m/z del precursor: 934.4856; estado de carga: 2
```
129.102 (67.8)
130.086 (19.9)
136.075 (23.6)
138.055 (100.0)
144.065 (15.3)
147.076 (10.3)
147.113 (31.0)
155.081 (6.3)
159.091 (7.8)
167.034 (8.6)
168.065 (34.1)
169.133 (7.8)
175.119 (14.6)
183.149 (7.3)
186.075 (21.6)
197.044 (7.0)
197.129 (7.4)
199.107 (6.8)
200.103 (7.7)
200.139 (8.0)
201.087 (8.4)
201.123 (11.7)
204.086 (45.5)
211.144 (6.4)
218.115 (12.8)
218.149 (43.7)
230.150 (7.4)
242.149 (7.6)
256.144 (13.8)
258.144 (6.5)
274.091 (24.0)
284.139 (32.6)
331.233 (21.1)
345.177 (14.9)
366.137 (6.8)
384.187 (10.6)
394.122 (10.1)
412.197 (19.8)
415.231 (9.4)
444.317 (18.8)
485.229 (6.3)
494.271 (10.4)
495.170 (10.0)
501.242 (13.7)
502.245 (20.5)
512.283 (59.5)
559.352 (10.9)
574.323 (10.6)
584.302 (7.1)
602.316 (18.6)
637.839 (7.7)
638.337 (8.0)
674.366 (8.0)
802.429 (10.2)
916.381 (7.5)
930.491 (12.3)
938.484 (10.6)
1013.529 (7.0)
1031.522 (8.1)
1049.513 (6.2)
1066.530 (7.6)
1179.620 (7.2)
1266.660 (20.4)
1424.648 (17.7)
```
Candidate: KTDTGVSLQTYDDLLAK, confident
PTMs: none
Calculated monoisotopic mass: 1866.9575 Da
Precursor error: -0.4 ppm
Matched intensity: 44%
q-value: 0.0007
Source protein: Growth/differentiation factor 15 (GDF15, Q99988)
Location: 287-303
Precursor neutral mass: 1866.957 Da
Specificity: one end was not made by the enzyme
Ions assigned:
* 129.102 = y1-18
* 130.086 = y1-17
* 136.075 = imm(Y)
* 147.113 = y1
* 200.139 = y2-18
* 201.123 = y2-17
* 218.149 = y2
* 230.150 = b2
* 258.144 = internal-TGV
* 331.233 = y3
* 345.177 = b3
* 394.122 = internal-YDD
* 444.317 = y4
* 485.229 = b5-18
* 495.170 = internal-TYDD
* 559.352 = y5
* 574.323 = a6
* 584.302 = b6-18
* 602.316 = b6
* 674.366 = y6
* 802.429 = b8
* 930.491 = b9
* 938.484 = y8
* 1013.529 = b10-18
* 1031.522 = b10
* 1049.513 = y9-17
* 1066.530 = y9
* 1179.620 = y10
* 1266.660 = y11
* 1424.648 = b13

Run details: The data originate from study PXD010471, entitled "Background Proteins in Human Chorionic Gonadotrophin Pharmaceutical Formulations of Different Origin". This sample is of Homo sapiens origin. Digestion was done with trypsin. Fragmentation was carried out by HCD, with Q Exactive as the instrument.